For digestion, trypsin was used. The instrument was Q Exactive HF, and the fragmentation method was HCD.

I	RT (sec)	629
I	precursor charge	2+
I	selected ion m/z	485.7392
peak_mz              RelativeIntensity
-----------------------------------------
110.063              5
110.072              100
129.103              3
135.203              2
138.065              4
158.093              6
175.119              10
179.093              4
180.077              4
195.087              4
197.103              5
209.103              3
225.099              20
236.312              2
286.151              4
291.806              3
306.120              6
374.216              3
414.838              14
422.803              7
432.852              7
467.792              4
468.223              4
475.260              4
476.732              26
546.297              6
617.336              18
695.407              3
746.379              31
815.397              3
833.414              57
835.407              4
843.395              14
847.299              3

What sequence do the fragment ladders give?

Precursor at m/z 485.7392 and 2+, hence neutral mass 969.464 Da.

y ladder as read from the C-terminus, with water plus a proton (19.018) as the base:
y1 175.119: +156.101 = R
y3 374.216: +199.097 = possibly A + Q (order not shown)
y4 475.260: +101.044 = T
y5 546.297: +71.037 = A
y6 617.336: +71.039 = A
y7 746.379: +129.043 = E
y8 833.414: +87.035 = S
Delta (MH+ - last y): 137.06 = H

From these steps alone: HSEAAT[199.097 Da]R.

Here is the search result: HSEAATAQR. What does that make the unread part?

- AQ: calculated 199.096, observed 199.097
Its calculated mass is 969.463 Da, and the precursor gives 969.464.

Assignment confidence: very high, 99%
Peak assignments: 110.07 -> imm H | 833.41 -> y8 | 746.38 -> y7 | 476.73 -> precursor-H2O 2+ | 225.10 -> b2 | 617.34 -> y6 | 175.12 -> y1 | 546.30 -> y5 | 158.09 -> y1-NH3 | 197.10 -> a2 | 475.26 -> y4 | 286.15 -> y2-NH3 | 374.22 -> y3 | 815.40 -> y8-H2O